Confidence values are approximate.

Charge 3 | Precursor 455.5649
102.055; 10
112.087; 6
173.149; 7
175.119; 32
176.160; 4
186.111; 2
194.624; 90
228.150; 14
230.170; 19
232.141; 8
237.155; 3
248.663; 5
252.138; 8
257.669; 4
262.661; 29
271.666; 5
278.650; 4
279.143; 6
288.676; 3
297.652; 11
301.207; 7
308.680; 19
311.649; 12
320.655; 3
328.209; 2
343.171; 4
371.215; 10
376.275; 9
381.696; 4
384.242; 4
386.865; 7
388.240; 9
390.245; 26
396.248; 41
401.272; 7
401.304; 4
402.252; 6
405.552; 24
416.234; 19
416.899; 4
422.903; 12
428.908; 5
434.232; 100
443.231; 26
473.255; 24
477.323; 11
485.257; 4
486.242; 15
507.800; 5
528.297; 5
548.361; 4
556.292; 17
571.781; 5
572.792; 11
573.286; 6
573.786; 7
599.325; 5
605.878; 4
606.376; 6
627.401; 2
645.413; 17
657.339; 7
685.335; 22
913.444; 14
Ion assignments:
434.232  prec-CH4SO³⁺
194.624  y3²⁺
175.119  y1
473.255  b3
685.335  b5-CH4SO
308.680  y5²⁺
416.234  b2
230.170  intact tag
556.292  b4-CH4SO
486.242  y4-NH3
913.444  b7-CH4SO
102.055  immonium E
371.215  y3-NH3
388.240  y3
252.138  y4²⁺
301.207  b1
112.087  immonium R-NH3
599.325  y5-NH3
485.257  y4-H2O
186.111  y3-NH3²⁺
Sequences that fit:
  [TMT6plex]-AN[Deamidated]GM[Oxidation]ELDGRR: 99%
PTMs: a TMT 6/10/11-plex tag on the N-terminus, deamidation on N2 and oxidation on M4
Mass error: +0.9 ppm
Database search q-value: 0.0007
Precursor neutral mass: 1363.673 Da
Residues whose order the peaks leave open: M4-E5, G8-R9

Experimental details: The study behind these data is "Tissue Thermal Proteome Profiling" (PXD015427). The sample derives from Rattus norvegicus. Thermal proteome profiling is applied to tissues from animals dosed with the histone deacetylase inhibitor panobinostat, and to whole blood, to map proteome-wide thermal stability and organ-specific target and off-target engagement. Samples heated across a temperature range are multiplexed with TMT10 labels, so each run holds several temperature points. Digestion enzyme: trypsin. The fragmentation method was HCD, and the measurements were made on Q Exactive.